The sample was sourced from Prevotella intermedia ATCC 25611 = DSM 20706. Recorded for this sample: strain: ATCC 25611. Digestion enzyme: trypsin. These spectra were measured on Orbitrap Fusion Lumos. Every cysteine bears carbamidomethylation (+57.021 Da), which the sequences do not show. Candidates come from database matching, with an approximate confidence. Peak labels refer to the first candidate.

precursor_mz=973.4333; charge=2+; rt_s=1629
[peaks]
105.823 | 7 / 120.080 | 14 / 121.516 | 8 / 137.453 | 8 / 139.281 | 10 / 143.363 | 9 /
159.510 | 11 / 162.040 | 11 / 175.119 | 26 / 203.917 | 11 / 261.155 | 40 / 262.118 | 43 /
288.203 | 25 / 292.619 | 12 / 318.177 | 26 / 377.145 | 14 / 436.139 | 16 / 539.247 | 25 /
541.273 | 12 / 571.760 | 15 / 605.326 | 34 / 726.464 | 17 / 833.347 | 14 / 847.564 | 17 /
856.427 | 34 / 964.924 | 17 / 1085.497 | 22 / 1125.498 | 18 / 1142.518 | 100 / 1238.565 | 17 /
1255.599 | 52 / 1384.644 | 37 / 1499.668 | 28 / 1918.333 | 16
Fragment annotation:
m/z 1142.52: y10
m/z 1255.60: y11
m/z 262.12: b2
m/z 1384.64: y12
m/z 856.43: y7
m/z 605.33: y5
m/z 1499.67: y13
m/z 175.12: y1
m/z 288.20: y2
m/z 1085.50: y9
m/z 1125.50: y10-NH3
m/z 1238.57: y11-NH3
m/z 964.92: parent-NH3^2+
m/z 571.76: y10^2+
m/z 120.08: Imm-F
Leading candidate: FNNADELGNDNHSTEIR - very strong, 99%
Mods: none | Precursor mass error: -2.1 ppm | Intensity explained: 63% | Bond coverage: 10 of 16 | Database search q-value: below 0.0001 | Order taken from the database: F1-N2, N3-A4, N9-D10, N11-H12, S13-E15